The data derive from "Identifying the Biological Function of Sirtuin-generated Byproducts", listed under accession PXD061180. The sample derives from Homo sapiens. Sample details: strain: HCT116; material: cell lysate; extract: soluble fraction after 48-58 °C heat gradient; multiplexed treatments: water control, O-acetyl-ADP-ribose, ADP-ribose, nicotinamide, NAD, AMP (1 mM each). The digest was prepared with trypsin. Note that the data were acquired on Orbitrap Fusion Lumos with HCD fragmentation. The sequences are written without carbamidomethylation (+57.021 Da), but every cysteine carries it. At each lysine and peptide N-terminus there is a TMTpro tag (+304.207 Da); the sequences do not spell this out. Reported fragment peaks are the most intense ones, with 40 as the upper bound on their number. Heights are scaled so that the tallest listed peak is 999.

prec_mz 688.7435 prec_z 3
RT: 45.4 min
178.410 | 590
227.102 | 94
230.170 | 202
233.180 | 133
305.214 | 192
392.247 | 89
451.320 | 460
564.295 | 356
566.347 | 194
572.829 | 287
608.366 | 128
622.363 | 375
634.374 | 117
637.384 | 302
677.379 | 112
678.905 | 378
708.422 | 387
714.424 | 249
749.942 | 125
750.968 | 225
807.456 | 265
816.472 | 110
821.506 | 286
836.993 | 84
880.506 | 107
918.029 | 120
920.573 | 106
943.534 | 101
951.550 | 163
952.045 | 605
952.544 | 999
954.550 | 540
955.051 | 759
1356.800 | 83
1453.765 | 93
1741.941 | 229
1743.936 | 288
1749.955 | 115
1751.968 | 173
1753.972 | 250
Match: ESRWLPAVIAAS(+27.99)K, probability 0.80; else SERWLPAVIAAS(+27.99)K, probability 0.10
Measured neutral mass: 2063.209 Da
Fragment assignments, assuming the first: 305.214: cleaved tag, 451.320: y1, 566.347: y2, 572.829: b7 2+, 622.363: b8 2+, 637.384: y3, 678.905: b9 2+, 708.422: y4, 714.424: b10 2+, 749.942: b11 2+, 807.456: b12 2+, 821.506: y5, 920.573: y6, 1356.800: b9